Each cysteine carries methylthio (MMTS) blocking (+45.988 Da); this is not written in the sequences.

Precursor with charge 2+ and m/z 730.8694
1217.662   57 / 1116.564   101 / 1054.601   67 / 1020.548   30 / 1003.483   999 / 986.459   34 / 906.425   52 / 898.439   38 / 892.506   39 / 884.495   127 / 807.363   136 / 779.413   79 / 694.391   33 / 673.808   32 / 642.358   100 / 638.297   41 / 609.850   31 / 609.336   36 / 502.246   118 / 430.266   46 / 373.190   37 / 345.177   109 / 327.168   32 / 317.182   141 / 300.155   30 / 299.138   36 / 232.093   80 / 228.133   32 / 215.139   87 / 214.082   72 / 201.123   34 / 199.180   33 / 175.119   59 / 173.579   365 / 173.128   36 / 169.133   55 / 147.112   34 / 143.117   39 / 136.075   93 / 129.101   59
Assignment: SSGLLPVGQQVCAR (90%)
PTMs: only the fixed ones; Share of listed intensity explained: 55%; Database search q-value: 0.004; Protein: Transmembrane protein 214 (Tmem214, Q8BM55); Position in protein: 518-531; Organism: Mus musculus; Measured neutral mass: 1459.724 Da; Order not shown by the fragments: S1-G3, G8-A13
Labelled peaks:
m/z 175.12: y1
m/z 807.36: y7
m/z 906.43: y8
m/z 1003.48: y9
m/z 502.25: y9++
m/z 1116.56: y10
m/z 232.09: b3
m/z 345.18: b4
m/z 986.46: y9-NH3
m/z 214.08: b3-H2O
m/z 327.17: b4-H2O
m/z 317.18: a4
m/z 228.13: int. QV
m/z 609.34: int. PVGQQV

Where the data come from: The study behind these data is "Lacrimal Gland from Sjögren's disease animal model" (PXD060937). The biological material was derived from Mus musculus. The protease here was trypsin. Setup: Orbitrap Fusion ETD, HCD.